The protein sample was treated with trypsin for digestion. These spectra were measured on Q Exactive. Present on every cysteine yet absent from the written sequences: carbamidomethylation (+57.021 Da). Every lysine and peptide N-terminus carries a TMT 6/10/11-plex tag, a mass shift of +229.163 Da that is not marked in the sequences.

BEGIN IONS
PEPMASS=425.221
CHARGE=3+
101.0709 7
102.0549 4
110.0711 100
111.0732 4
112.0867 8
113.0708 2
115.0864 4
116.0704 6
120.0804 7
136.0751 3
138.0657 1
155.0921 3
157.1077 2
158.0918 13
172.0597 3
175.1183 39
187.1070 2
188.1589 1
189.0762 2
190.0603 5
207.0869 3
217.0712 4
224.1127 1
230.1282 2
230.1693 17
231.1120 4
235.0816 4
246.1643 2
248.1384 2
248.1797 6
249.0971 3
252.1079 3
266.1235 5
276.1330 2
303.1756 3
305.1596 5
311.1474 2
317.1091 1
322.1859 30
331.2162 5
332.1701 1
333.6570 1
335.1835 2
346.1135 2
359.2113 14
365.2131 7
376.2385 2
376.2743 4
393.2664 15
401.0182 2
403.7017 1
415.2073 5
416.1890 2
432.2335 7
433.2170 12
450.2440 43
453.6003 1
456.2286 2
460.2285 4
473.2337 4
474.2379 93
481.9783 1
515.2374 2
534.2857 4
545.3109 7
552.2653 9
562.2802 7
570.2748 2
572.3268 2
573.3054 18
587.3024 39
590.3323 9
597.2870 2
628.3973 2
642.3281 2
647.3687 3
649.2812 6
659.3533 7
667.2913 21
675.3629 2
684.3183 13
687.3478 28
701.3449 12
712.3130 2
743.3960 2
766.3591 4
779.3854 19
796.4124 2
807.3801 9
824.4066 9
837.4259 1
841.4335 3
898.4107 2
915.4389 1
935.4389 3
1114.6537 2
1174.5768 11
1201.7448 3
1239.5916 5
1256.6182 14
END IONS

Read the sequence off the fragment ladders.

Since the precursor at m/z 425.221 has charge 3+, its neutral mass is 1272.641 Da.

y ions read from the C-terminal end; the starting point is water plus a proton (19.018):
y1 175.1183: +156.1005 = R
y2 322.1859: +147.0676 = F
y3 450.2440: +128.0581 = Q
y4 587.3024: +137.0584 = H
y5 701.3449: +114.0425 = N
y7 915.4389: +214.0940 = a gap that fits D + V (order open)
From: last y ion; to: whole peptide (MH+); difference: 358.21 = E with the terminal +229.16

The b series is read from the N-terminus and starts from a proton (1.007):
b1 359.2113: +358.2040 = E with the terminal +229.16
b2 474.2379: +115.0266 = D
b3 573.3054: +99.0675 = V
b4 687.3478: +114.0424 = N
b5 824.4066: +137.0588 = H
The last b ion falls 431.23 short of MH+ minus water, which corresponds to a gap that this step does not resolve

Result: EDVNHQFR, 1272.641 Da (calculated).

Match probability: 0.99
Fragment matches: y1 (175.1183) | y2 (322.1859) | y3 (450.2440) | y4 (587.3024) | y5 (701.3449) | y7 (915.4389) | b1 (359.2113) | b2 (474.2379) | b3 (573.3054) | b4 (687.3478) | b5 (824.4066) | y1-H2O (157.1077) | y1-NH3 (158.0918) | y2-NH3 (305.1596) | y3-H2O (432.2335) | y3-NH3 (433.2170) | y4-NH3 (570.2748) | y5-NH3 (684.3183) | y7-NH3 (898.4107) | b2-H2O (456.2286) | b5-NH3 (807.3801) | b5-H2O++ (403.7017) | b6-NH3 (935.4389) | a1 (331.2162) | a3 (545.3109) | a4 (659.3533) | a5 (796.4124) | internal NH-CO (224.1127) | internal QF-CO (248.1384) | internal NH (252.1079) | internal HQ (266.1235) | internal QF (276.1330) | immonium Q (101.0709) | immonium E (102.0549) | immonium H (110.0711) | immonium R-NH3 (112.0867) | immonium F (120.0804) | cleaved tag (230.1693) | immonium H iso1 (111.0732)